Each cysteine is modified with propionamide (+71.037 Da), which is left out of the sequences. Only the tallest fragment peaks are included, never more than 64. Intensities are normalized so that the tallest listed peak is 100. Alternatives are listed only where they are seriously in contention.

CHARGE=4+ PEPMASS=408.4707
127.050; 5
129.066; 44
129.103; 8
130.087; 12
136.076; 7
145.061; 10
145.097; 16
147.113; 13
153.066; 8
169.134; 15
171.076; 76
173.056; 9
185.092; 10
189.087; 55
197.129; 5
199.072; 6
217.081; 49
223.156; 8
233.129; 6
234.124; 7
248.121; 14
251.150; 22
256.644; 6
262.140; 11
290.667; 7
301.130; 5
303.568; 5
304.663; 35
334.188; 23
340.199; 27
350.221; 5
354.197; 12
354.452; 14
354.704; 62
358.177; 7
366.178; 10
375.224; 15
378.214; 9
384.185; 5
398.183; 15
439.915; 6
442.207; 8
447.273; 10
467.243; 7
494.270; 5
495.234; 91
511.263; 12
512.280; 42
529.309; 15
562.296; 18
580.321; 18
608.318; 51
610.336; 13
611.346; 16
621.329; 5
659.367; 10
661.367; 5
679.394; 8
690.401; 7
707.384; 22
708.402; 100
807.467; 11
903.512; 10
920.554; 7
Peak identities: 147.11 -> y1, 262.14 -> y2, 375.22 -> y3, 512.28 -> y4, 256.64 -> y4 2+, 611.35 -> y5, 708.40 -> y6, 354.70 -> y6 2+, 807.47 -> y7, 920.55 -> y8, 529.31 -> y9 2+, 659.37 -> y11 2+, 439.92 -> y11 3+, 354.45 -> y12 4+, 217.08 -> b2, 129.10 -> y1-H2O, 130.09 -> y1-NH3, 494.27 -> y4-H2O, 690.40 -> y6-H2O, 199.07 -> b2-H2O, 189.09 -> a2, 334.19 -> internal PVH, 358.18 -> internal PPY, 366.18 -> internal HLD, 398.18 -> internal PYH, 447.27 -> internal HLVP, 495.23 -> internal PPYH, 511.26 -> internal PYHL, 562.30 -> internal PVHLD, 608.32 -> internal PPYHL, 610.34 -> internal PYHLV, 707.38 -> internal PPYHLV, 136.08 -> imm Y
Best hit: TDPPYHLVPVHLDK - 0.99
PTMs: none; Molecular formula: C76H115N19O21; Explained intensity: 64%; Bonds covered: 11 of 13; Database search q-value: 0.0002; Protein match: Ribonuclease K6 (RNASE6, P08904); Residues: 139-152; Precursor neutral mass: 1629.854 Da

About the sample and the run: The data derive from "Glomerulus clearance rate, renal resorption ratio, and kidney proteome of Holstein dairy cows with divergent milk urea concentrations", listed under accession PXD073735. Derived from Bos taurus. The enzyme used for digestion was trypsin. Recorded on Q Exactive HF.